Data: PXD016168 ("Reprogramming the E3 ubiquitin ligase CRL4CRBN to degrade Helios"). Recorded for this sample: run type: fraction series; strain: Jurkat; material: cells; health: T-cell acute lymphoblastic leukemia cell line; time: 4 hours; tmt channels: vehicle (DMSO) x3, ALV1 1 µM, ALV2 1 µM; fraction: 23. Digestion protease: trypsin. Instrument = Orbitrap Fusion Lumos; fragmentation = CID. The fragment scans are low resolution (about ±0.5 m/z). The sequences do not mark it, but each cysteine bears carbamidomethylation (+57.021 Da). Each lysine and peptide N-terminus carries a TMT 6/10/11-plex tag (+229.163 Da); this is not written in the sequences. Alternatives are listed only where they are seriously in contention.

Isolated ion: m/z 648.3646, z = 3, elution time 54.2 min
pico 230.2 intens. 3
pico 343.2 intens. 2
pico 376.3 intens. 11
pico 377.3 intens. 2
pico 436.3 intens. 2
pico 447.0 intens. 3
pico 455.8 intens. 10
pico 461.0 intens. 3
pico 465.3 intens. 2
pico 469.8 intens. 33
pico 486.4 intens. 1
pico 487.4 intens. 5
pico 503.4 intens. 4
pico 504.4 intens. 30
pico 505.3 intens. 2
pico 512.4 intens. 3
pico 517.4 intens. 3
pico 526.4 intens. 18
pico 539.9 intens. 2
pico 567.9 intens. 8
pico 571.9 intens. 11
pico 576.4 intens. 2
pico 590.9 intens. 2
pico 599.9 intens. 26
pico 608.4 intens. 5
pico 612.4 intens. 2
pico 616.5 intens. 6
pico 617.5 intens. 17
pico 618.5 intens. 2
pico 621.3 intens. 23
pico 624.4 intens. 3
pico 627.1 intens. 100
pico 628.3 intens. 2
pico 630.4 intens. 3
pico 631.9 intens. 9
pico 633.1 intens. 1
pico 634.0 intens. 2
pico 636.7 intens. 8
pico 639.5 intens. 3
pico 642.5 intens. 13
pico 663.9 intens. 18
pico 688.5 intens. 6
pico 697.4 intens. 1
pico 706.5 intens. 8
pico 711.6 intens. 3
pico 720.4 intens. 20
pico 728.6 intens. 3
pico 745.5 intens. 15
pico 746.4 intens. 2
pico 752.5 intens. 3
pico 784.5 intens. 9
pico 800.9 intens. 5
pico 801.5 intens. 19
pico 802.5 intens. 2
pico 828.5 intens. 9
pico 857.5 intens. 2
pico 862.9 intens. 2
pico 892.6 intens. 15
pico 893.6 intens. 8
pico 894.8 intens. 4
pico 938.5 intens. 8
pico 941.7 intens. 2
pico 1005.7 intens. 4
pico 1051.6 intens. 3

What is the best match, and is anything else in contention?
LAANSDHLM(+15.99)QIQK (confidence 0.99)

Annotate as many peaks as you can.
mz,ion
376.3,y1
377.3,y1 M+1
469.8,b7²⁺
503.4,y6²⁺
504.4,y2
505.3,y2 M+1
517.4,b8-H2O²⁺
526.4,b8²⁺
571.9,y7²⁺
599.9,b9²⁺
617.5,y3
618.5,y3 M+1
642.5,p-H2O³⁺
663.9,b10²⁺ or y9-H2O²⁺
720.4,b11²⁺
728.6,y4-NH3
745.5,y4
746.4,y4 M+1
784.5,b12²⁺
801.5,b6
802.5,b6 M+1
892.6,y5
893.6,y5 M+1
938.5,b7
1005.7,y6
1051.6,b8